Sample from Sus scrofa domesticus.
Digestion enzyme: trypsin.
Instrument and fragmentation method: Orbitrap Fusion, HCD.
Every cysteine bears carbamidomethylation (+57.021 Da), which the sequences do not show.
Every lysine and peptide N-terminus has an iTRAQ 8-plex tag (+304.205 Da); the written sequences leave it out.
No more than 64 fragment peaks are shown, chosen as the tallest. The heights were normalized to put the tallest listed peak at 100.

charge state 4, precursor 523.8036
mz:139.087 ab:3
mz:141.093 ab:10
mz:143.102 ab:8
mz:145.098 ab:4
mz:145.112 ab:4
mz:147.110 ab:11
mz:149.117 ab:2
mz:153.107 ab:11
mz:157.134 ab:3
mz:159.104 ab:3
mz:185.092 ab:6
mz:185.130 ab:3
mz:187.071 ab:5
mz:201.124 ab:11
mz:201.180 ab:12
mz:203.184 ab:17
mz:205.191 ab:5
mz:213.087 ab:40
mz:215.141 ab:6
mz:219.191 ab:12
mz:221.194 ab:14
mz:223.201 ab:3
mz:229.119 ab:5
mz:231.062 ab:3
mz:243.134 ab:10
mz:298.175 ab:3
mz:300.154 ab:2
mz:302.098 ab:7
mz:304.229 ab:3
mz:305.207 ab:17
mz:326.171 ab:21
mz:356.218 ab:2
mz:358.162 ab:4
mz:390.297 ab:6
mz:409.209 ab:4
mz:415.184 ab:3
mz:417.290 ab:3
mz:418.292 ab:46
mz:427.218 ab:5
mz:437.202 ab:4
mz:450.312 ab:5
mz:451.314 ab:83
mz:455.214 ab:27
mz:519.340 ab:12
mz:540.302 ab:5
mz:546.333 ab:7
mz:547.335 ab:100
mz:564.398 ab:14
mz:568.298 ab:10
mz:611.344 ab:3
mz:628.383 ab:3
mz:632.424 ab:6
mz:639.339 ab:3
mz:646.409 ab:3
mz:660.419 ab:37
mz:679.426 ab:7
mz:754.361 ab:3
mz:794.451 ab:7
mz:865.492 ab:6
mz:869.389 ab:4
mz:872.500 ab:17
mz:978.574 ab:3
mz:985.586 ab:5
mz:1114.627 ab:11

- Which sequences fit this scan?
  LEIPDLELADDLK
Confidence: almost certain, 99%
Not ruled out: none found

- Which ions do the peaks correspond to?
  547.335 b2, 451.314 y1, 418.292 b1, 213.087 internal-PD, 660.419 b3, 455.214 internal-EIPD, 326.171 internal-IPD, 872.500 b5, 564.398 y2, 519.340 a2, 201.124 internal-DL-CO, 1114.627 b7, 568.298 internal-PDLEL, 243.134 internal-EI, 794.451 y4, 679.426 y3, 302.098 internal-ADD, 632.424 a3, 185.092 internal-PD-CO, 390.297 a1, 865.492 y5, 229.119 internal-DL, 187.071 internal-AD, 985.586 b6, 358.162 internal-DLE, 231.062 internal-DD, 978.574 y6, 300.154 internal-LAD, 356.218 internal-LEL

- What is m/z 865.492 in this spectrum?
  m/z 865.492 is labelled y5, which refers to the last 5 residues (ADDLK), charge 1+.

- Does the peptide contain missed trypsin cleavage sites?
  No missed cleavages.